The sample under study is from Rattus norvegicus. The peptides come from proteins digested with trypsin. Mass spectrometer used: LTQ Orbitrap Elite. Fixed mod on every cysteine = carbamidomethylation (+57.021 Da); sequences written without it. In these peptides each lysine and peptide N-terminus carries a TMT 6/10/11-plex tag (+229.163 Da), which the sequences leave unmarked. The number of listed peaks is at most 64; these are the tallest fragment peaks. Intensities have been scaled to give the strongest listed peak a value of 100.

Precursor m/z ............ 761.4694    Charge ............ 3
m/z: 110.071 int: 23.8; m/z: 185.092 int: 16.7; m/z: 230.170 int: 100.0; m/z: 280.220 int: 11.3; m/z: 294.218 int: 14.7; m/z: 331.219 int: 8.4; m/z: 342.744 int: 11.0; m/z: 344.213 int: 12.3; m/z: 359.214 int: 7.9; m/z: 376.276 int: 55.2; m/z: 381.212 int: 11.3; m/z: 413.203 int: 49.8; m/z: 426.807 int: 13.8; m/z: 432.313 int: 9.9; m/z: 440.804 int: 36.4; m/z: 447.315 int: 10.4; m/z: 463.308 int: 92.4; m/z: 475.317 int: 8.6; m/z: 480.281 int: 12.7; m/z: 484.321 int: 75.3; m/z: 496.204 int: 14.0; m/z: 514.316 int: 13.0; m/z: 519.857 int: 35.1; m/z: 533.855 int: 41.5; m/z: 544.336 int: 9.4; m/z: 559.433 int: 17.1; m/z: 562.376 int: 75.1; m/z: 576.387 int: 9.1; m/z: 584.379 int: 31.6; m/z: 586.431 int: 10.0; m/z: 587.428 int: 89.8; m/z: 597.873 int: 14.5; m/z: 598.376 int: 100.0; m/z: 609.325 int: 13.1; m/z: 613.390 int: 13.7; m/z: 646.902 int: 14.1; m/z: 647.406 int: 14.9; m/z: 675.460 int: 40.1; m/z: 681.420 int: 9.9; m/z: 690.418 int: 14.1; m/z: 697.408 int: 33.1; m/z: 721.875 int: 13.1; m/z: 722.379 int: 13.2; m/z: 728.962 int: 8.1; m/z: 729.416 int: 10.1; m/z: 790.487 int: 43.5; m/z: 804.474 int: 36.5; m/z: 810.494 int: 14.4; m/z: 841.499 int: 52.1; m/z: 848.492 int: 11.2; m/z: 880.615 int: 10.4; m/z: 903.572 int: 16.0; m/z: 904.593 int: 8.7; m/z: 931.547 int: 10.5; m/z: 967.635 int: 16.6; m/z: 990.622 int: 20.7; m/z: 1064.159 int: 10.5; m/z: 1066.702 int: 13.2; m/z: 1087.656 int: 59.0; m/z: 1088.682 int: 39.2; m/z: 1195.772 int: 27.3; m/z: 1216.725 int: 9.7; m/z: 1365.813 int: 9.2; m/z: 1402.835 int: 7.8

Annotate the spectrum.
376.276 -> y1 +K | 463.308 -> y2 +S | 562.376 -> y3 +V | 675.460 -> y4 +I | 790.487 -> y5 +D | 903.572 -> y6 +L | 1087.656 -> y8 +PS | 544.336 -> y8 2+ | 848.492 -> y14 2+ | 587.428 -> b1 +K | 294.218 -> b1 2+ | 342.744 -> b2 2+ +P | 440.804 -> b4 2+ +PV | 967.635 -> b5 +S | 484.321 -> b5 2+ | 1066.702 -> b6 +V | 533.855 -> b6 2+ | 598.376 -> b7 2+ +E | 646.902 -> b8 2+ +P | 690.418 -> b9 2+ +S | 804.474 -> b11 2+ +LD | 475.317 -> b5-H2O 2+ | 681.420 -> b9-H2O 2+ | 559.433 -> a1 | 185.092 -> PS internal | 381.212 -> PPVS internal | 413.203 -> SVEP internal | 480.281 -> PPVSV internal | 609.325 -> PPVSVE internal | 230.170 -> cleaved tag | 647.406 -> b8 2+ M+1

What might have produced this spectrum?
KPPVSVEPSLDIVSK
How sure: 99%
Lower-ranked matches: none close